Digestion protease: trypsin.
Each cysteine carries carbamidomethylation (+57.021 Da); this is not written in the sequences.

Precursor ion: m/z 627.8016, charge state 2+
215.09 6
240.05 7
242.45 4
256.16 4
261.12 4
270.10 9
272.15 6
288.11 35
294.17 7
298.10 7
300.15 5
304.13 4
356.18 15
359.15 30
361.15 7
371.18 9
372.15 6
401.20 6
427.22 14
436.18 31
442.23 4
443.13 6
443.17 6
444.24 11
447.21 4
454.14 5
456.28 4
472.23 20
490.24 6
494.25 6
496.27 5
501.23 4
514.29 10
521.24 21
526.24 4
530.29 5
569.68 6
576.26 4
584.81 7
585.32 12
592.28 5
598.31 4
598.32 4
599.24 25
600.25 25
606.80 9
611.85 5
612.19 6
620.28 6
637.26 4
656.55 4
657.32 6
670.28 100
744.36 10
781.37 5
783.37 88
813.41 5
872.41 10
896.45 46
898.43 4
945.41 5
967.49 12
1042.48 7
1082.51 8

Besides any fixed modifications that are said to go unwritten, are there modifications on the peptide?
None.

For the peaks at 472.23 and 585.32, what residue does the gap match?
Taking the difference yields 113.09, in agreement with leucine or isoleucine (L/I), residue mass 113.08.

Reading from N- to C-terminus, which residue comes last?
K, that is, lysine.

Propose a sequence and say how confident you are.
ATDALLAYCEK
P(correct): 99%
Next best: none

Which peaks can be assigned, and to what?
{"436.18": "y(3)", "599.24": "y(4)", "670.28": "y(5)", "783.37": "y(6)", "896.45": "y(7)", "967.49": "y(8)", "1082.51": "y(9)", "592.28": "y(10)++", "288.11": "b(3)", "359.15": "b(4)", "472.23": "b(5)", "585.32": "b(6)", "444.24": "a(5)"}

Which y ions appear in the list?
y3, y4, y5, y6, y7, y8, y9 and y10.

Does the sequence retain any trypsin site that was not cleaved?
Missed cleavages: none.

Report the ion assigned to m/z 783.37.
Ion y(6) is the peak at m/z 783.37: the last 6 residues (LAYCEK), charge 1+.

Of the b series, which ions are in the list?
b3, b4, b5 and b6.